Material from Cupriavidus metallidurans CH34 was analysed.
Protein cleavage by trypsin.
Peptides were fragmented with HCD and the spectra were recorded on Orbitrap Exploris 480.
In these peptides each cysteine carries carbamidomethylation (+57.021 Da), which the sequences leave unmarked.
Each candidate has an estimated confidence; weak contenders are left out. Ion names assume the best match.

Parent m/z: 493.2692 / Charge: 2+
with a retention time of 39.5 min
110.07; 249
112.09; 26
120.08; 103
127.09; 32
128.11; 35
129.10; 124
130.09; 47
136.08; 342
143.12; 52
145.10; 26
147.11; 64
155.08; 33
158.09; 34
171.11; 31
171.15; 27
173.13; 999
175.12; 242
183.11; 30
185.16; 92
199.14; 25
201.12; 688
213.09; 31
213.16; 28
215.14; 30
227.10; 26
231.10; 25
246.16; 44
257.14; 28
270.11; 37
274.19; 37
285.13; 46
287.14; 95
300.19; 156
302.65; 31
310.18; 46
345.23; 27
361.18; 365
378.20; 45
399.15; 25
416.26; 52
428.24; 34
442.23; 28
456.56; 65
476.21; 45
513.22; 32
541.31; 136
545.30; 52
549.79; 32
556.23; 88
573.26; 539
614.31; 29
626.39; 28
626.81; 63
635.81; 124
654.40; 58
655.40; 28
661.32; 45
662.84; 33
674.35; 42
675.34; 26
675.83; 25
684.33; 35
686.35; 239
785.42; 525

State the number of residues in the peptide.
Residues: 9.

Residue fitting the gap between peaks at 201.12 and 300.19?
The distance between the peaks is 99.07, which fits the residue mass of valine (V), 99.07.

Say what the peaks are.
112.09 [imm. R-NH3], 158.09 [y1-NH3], 171.15 [internal VV-CO], 173.13 [a2], 175.12 [y1], 183.11 [b2-H2O], 185.16 [internal VL-CO], 199.14 [internal VV], 201.12 [b2], 213.09 [internal PD], 213.16 [internal VL], 270.11 [internal PDG], 287.14 [y5++], 300.19 [b3], 361.18 [y3], 399.15 [internal PDGE], 476.21 [y4], 556.23 [y5-NH3], 573.26 [y5], 686.35 [y6], 785.42 [y7]

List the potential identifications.
TVVLPDGER
Chance of being right: 99%

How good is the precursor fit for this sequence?
-0.2 ppm, based on a calculated m/z of 493.2693.

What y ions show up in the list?
y1, y3, y4, y5, y6 and y7.

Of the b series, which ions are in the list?
b2 and b3.